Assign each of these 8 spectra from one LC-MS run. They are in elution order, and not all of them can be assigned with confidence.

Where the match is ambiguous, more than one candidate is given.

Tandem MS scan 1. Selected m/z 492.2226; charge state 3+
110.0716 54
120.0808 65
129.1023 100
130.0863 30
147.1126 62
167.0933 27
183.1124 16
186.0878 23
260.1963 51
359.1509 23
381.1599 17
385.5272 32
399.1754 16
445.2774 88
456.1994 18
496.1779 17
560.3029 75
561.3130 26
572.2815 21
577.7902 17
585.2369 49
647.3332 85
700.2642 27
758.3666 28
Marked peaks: y1 +K = 147.1126 | y2 +L = 260.1963 | y4 +AN = 445.2774 | y5 +D = 560.3029 | y6 +S = 647.3332 | b3 +(+57.02)-GFH = 399.1754 | b4 +G = 456.1994 | b5 +E = 585.2369 | b6 +D = 700.2642 | y1-H2O = 129.1023 | y1-NH3 = 130.0863 | y7-NH3 = 758.3666 | b3-H2O = 381.1599 | internal AN = 186.0878 | Imm-H = 110.0716 | Imm-F = 120.0808
Candidate: (+57.02)-GFHGEDQSDANLK
Match confidence: 65%
Competing matches: GFH(+57.02)GEDQSDANLK (5%)
These differ only in where the modification sits.

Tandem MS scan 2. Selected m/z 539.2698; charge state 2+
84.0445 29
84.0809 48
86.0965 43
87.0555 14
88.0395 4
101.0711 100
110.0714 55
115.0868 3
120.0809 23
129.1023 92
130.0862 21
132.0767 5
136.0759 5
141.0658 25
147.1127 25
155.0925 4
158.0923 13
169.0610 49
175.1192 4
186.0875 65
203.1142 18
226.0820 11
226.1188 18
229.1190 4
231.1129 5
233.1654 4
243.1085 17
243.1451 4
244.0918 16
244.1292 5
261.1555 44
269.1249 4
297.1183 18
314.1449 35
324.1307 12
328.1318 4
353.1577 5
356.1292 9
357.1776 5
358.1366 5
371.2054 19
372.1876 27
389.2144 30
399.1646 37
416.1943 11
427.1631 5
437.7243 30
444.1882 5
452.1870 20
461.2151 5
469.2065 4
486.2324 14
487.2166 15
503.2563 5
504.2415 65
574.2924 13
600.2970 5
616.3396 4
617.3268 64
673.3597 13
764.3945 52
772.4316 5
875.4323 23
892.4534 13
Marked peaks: y1 +K = 147.1127 | y2 +N = 261.1555 | y3 +Q = 389.2144 | y4 +N(+0.98) = 504.2415 | y5 +L = 617.3268 | y6 +F = 764.3945 | y7 +Q = 892.4534 | b2 +AN = 186.0875 | b3 +Q = 314.1449 | b4 +F = 461.2151 | y1-H2O = 129.1023 | y1-NH3 = 130.0862 | y2-H2O = 243.1451 | y2-NH3 = 244.1292 | y3-H2O = 371.2054 | y3-NH3 = 372.1876 | y4-H2O = 486.2324 | y4-NH3 = 487.2166 | y5-NH3 = 600.2970 | y7-NH3 = 875.4323 | b2-NH3 = 169.0610 | b3-NH3 = 297.1183 | b4-NH3 = 444.1882 | a2 = 158.0923 | internal LN(+0.98) = 229.1190 | internal NQ = 243.1085 | internal N(+0.98)Q = 244.0918 | internal LN(+0.98)Q = 357.1776 | internal N(+0.98)QN = 358.1366 | Imm-Q-NH3 = 84.0445 | Imm-K-NH3 = 84.0809 | Imm-L/I = 86.0965 | Imm-N = 87.0555 | Imm-Q = 101.0711 | Imm-F = 120.0809
Candidate: ANQFLN(+0.98)QNK
Match confidence: 98%
Precursor error: -0.0 ppm

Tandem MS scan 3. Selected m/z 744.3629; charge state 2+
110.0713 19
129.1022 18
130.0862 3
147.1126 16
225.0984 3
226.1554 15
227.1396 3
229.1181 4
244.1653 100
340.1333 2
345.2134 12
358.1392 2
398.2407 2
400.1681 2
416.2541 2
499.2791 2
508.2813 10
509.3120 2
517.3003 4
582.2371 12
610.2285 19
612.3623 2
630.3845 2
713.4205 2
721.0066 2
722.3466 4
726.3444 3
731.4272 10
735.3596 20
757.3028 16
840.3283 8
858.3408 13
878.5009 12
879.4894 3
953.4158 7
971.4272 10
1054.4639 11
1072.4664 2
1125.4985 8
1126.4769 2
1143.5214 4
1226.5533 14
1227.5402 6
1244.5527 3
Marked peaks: y1 +K = 147.1126 | y2 +P = 244.1653 | y3 +T = 345.2134 | y4 +A = 416.2541 | y5 +T = 517.3003 | y6 +L = 630.3845 | y7 +T = 731.4272 | y8 +F = 878.5009 | y9(2+) +H = 508.2813 | b3 +C(+39.99)TI = 358.1392 | b5 +DH = 610.2285 | b6 +F = 757.3028 | b7 +T = 858.3408 | b8 +L = 971.4272 | b9 +T = 1072.4664 | b10 +A = 1143.5214 | b11 +T = 1244.5527 | y1-H2O = 129.1022 | y1-NH3 = 130.0862 | y2-H2O = 226.1554 | y2-NH3 = 227.1396 | y4-H2O = 398.2407 | y5-H2O = 499.2791 | y6-H2O = 612.3623 | y7-H2O = 713.4205 | b3-H2O = 340.1333 | b7-H2O = 840.3283 | b8-H2O = 953.4158 | b9-H2O = 1054.4639 | b10-H2O = 1125.4985 | b11-H2O = 1226.5533 | a5 = 582.2371 | prec-H2O(2+) = 735.3596 | internal ID = 229.1181 | Imm-H = 110.0713
Candidate: C(+39.99)TIDHFTLTATPK
Match confidence: 70%

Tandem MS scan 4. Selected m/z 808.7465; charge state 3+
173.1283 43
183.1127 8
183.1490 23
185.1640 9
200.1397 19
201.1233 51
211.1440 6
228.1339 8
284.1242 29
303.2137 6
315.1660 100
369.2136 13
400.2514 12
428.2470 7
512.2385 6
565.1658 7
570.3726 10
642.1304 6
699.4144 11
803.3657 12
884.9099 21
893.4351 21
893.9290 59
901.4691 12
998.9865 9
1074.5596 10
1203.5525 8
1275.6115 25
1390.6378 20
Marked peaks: y2 +KR = 303.2137 | y5 +PAV = 570.3726 | y6 +E = 699.4144 | y8 +SD = 901.4691 | y12 = 1275.6115 | y13 +N(+0.98) = 1390.6378 | y17(2+) = 893.9290 | y19(2+) +PI = 998.9865 | b2 +SL = 201.1233 | b3 +N = 315.1660 | b4 +I = 428.2470 | y17-H2O(2+) = 884.9099 | b2-H2O = 183.1127 | a2 = 173.1283 | internal IP-CO = 183.1490 | internal LN-CO = 200.1397 | internal IP = 211.1440 | internal LN = 228.1339 | internal PDA = 284.1242 | internal PDALN(+0.98) = 512.2385
Candidate: SLNIPIPDALN(+0.98)GTTDSDEPAVKR
Match confidence: 90%
Precursor error: -0.1 ppm

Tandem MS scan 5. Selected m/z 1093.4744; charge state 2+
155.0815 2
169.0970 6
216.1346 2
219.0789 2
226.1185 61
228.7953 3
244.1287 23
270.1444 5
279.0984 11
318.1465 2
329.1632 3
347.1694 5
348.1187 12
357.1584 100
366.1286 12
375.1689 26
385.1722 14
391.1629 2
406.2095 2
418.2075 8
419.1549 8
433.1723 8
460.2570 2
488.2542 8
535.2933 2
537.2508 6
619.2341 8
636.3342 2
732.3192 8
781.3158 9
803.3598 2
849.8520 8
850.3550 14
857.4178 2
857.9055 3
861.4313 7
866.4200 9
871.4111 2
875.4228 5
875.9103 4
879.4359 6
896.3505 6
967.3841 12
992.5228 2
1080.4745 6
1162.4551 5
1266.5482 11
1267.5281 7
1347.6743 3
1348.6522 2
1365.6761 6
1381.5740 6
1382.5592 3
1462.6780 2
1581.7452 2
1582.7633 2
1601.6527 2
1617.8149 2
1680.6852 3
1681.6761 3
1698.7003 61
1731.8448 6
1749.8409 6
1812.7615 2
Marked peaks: y3 +C(+57.02)VK = 406.2095 | y4 +M = 537.2508 | y6 +ED = 781.3158 | y7 +D = 896.3505 | y8 +A = 967.3841 | y9 +I = 1080.4745 | y11 +GE = 1266.5482 | y12 +D = 1381.5740 | y14 +GY = 1601.6527 | y15 +P = 1698.7003 | y15(2+) = 849.8520 | b2 +(+57.02)-VS = 244.1287 | b3 +M = 375.1689 | b4 +I = 488.2542 | y15-H2O = 1680.6852 | y15-NH3 = 1681.6761 | b2-H2O = 226.1185 | b3-H2O = 357.1584 | a2 = 216.1346 | a3 = 347.1694 | a4 = 460.2570 | internal PG = 155.0815 | internal SM = 219.0789 | internal YD = 279.0984 | internal PGY = 318.1465 | internal PGYD = 433.1723 | internal PGYDGE = 619.2341 | y15(2+) M+1 = 850.3550
Candidate: (+57.02)-VSMIPGYDGEIADEDMC(+57.02)VK
Match confidence: 75%

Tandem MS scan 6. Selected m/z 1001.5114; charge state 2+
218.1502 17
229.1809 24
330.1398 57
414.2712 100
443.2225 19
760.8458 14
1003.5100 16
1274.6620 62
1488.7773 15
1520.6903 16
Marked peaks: y2 +AK = 218.1502 | y4 +PV = 414.2712 | y9 = 1003.5100 | y12 +GTL = 1274.6620 | y14 +DV = 1488.7773 | b3 +NSQ = 330.1398 | b4 +L = 443.2225
Candidate: NSQLADVGTLSEIEMPVAK
Match confidence: 90%
Precursor error: -0.3 ppm

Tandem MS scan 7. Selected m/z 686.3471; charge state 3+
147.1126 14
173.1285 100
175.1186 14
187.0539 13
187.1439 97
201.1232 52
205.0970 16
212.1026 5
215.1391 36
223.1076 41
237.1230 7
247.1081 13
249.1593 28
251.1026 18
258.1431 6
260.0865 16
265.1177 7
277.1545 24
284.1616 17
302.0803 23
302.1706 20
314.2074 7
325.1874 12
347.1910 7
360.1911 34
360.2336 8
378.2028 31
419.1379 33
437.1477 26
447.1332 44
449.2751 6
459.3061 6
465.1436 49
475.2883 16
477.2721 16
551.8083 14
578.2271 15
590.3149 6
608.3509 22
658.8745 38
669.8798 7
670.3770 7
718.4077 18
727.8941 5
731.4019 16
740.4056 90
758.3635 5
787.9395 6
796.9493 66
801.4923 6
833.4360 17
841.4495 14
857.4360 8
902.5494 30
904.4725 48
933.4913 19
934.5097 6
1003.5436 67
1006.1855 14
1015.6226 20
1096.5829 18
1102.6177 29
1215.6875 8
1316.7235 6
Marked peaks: y1 +K = 147.1126 | y3 +AE = 347.1910 | y4 +K = 475.2883 | y5 +D = 590.3149 | y6 +K = 718.4077 | y7 +D = 833.4360 | y8 +A = 904.4725 | y9 +V = 1003.5436 | y10 +V = 1102.6177 | y10(2+) = 551.8083 | y11 +L = 1215.6875 | y11(2+) = 608.3509 | y12(2+) +T = 658.8745 | y13(2+) +Y = 740.4056 | y14(2+) +L = 796.9493 | b3 +C(+39.99)AS = 302.0803 | b4 +Y = 465.1436 | b5 +L = 578.2271 | y2-H2O = 258.1431 | y13-H2O(2+) = 731.4019 | y14-H2O(2+) = 787.9395 | b4-H2O = 447.1332 | a2 = 187.0539 | a4 = 437.1477 | internal TL-CO = 187.1439 | internal TL = 215.1391 | internal SY-CO = 223.1076 | internal YT-CO = 237.1230 | internal YT-H2O = 247.1081 | internal YL-CO = 249.1593 | internal SY = 251.1026 | internal YT = 265.1177 | internal YL = 277.1545 | internal TLV = 314.2074 | internal LYT-H2O = 360.1911 | internal LYT = 378.2028 | internal YTLV = 477.2721
Candidate: C(+39.99)ASYLYTLVVADKDKAEK
Match confidence: 70%

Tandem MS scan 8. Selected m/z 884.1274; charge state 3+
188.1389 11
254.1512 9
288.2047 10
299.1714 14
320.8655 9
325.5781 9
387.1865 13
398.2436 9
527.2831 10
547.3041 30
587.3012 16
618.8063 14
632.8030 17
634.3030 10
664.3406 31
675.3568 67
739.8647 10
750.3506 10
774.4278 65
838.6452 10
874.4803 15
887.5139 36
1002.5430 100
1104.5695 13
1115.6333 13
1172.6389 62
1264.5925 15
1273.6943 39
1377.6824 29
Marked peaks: y2 +LR = 288.2047 | y4 +QM = 547.3041 | y5 +Q = 675.3568 | y6 +V = 774.4278 | y7 +I = 887.5139 | y8 +D = 1002.5430 | y9 +I = 1115.6333 | y10 +G = 1172.6389 | y11 +T = 1273.6943 | b2 +(+57.02)-LQ = 299.1714 | b3 +V = 398.2436 | b4 +E = 527.2831 | b5 +H = 664.3406 | b7 +PI = 874.4803 | b9 +TE = 1104.5695 | b10 +C(+57.02) = 1264.5925 | b10(2+) = 632.8030 | b11 +I = 1377.6824 | b12(2+) +T = 739.8647 | internal TGID = 387.1865
Candidate: (+57.02)-LQVEHPITEC(+57.02)ITGIDIVQQMLR
Match confidence: 70%

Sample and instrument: The analysed material came from Caenorhabditis elegans. Experimental condition: material: whole animals, neuronal proteins labelled by TurboID; genotype: pkc-1(nj3) loss of function; pan-neuronal TurboID; time: young adult; extract: streptavidin-enriched proteins, total peptides. The proteins were cleaved with trypsin. Fragment spectra were generated by HCD and measured on Q Exactive HF.